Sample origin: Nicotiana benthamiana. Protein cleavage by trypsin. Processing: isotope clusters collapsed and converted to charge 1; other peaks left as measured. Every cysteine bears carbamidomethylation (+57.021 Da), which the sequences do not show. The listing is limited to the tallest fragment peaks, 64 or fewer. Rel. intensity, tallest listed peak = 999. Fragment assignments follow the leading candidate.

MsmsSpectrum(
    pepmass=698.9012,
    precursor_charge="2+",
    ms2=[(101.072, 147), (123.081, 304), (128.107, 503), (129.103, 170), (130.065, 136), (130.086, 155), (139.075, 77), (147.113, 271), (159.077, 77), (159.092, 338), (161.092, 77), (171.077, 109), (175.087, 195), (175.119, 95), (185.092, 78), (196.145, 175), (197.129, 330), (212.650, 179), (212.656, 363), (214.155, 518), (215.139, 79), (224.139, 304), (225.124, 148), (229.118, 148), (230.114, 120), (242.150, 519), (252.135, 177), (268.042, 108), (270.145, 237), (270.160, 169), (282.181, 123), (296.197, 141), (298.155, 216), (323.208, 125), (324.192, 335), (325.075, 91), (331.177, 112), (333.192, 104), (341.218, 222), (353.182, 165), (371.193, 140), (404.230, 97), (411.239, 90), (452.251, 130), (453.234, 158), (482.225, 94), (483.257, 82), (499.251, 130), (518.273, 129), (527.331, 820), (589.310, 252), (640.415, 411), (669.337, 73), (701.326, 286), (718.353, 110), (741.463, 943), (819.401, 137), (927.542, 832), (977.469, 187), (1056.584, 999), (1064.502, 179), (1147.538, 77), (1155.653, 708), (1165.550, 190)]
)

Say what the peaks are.
1056.584 (y9), 741.463 (y7), 927.542 (y8), 527.331 (y5), 1155.653 (y10), 242.150 (b2), 214.155 (a2), 640.415 (y6), 159.092 (Imm-W), 324.192 (b3-NH3), 197.129 (internal-TL-H2O), 224.139 (b2-H2O), 341.218 (b3), 453.234 (b4-NH3), 225.124 (b2-NH3), 229.118 (internal-VE), 101.072 (a1), 452.251 (b4-H2O), 323.208 (b3-H2O), 282.181 (internal-LPA), 175.119 (y1), 215.139 (internal-TL)

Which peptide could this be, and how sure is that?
{"QLVEWTLPALAR": "99%"}